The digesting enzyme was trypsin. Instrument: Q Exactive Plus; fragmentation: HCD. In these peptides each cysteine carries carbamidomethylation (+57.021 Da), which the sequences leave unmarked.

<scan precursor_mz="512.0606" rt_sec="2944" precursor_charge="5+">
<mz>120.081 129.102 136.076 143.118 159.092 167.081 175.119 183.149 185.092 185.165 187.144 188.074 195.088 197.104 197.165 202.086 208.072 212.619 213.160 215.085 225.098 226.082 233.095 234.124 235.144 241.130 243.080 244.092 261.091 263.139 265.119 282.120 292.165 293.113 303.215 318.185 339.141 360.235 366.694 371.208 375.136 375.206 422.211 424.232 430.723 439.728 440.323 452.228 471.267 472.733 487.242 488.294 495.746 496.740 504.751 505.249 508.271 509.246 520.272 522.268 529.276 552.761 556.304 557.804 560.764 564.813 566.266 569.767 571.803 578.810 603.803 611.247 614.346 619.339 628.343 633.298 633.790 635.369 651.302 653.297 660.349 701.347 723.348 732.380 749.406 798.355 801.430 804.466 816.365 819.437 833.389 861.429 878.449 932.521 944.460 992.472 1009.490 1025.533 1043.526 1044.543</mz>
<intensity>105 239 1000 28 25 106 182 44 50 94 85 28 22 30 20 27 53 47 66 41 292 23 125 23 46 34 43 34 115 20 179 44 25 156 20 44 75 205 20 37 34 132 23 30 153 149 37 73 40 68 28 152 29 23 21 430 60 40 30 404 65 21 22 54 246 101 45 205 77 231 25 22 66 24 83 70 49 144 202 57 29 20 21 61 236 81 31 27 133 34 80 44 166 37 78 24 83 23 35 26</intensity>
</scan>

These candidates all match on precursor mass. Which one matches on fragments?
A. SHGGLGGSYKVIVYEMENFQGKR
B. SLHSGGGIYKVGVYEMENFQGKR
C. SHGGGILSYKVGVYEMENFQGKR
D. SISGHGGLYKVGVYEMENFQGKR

Option A: SHGGLGGSYKVIVYEMENFQGKR.

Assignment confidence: confident
Peaks accounted for: 175.12 y1+; 303.22 y2+; 360.24 y3+; 488.29 y4+; 635.37 y5+; 318.19 y5++; 749.41 y6+; 375.21 y6++; 878.45 y7+; 439.73 y7++; 1009.49 y8+; 505.25 y8++; 569.77 y9++; 651.30 y10++; 225.10 b2+; 282.12 b3+; 339.14 b4+; 452.23 b5+; 509.25 b6+; 566.27 b7+; 653.30 b8+; 816.37 b9+; 944.46 b10+; 472.73 b10++; 1043.53 b11+; 522.27 b11++; 578.81 b12++; 628.34 b13++; 471.27 y4-NH3+; 732.38 y6-NH3+; 366.69 y6-NH3++; 861.43 y7-NH3+; 430.72 y7-H2O++; 496.74 y8-NH3++; 560.76 y9-H2O++; 798.36 b9-H2O+; 619.34 b13-H2O++; 197.10 a2+; 424.23 a5+; 185.17 internal-VI-CO; 195.09 internal-HG; 213.16 internal-VI; 226.08 internal-EN-H2O; 233.10 internal-EM-CO; 235.14 internal-VY-CO; 243.08 internal-EM-H2O; 244.09 internal-EN; 261.09 internal-EM; 263.14 internal-VY; 265.12 internal-YE-CO; 292.17 internal-YK; 293.11 internal-YE; 375.14 internal-MEN; 440.32 internal-KVIV; 120.08 imm. F; 136.08 imm. Y